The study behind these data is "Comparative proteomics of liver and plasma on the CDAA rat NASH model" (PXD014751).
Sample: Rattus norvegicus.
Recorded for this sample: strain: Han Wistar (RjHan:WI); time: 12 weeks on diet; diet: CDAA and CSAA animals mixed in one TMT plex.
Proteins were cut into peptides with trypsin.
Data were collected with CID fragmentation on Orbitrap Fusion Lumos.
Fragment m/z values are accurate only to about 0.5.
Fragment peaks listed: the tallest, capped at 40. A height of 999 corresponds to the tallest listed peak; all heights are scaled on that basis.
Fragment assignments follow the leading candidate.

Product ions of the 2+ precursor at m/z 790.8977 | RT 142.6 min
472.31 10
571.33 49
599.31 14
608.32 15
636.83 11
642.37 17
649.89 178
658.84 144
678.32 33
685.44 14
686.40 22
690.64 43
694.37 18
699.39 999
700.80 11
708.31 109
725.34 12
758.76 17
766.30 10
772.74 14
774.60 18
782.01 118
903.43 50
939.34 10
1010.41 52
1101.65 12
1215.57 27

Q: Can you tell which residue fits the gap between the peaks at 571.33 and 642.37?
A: That is a gap of 71.04, so it matches alanine (A) (residue mass 71.04).

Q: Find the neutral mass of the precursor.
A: Evaluating 2 × (m/z − 1.00728) gives 1579.781 Da.

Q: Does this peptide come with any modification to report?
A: Yes. On the peptide: a TMT 6/10/11-plex tag on the N-terminus and oxidation on M5.

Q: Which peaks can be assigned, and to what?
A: {"y6": 678.32, "y9 +AM[Oxidation]N": 1010.41, "b3 +[TMT6plex]-NQV": 571.33, "b4 +A": 642.37, "b6 +M[Oxidation]N": 903.43, "b9 +PTN": 1215.57, "precursor-H2O++": 782.01}

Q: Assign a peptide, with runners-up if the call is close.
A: [TMT6plex]-NQVAM[Oxidation]NPTNTVF
Match confidence: 99%

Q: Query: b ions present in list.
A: b3, b4, b6 and b9.

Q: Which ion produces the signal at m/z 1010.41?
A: mz=1010.41; ion=y9; description=the last 9 residues (AMNPTNTVF), charge 1+

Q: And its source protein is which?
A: Heat shock cognate 71 kDa protein (Hspa8, P63018), residues 57 to 68; number of other genes with the same peptide: 5.

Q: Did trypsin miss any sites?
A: Missed sites: 0.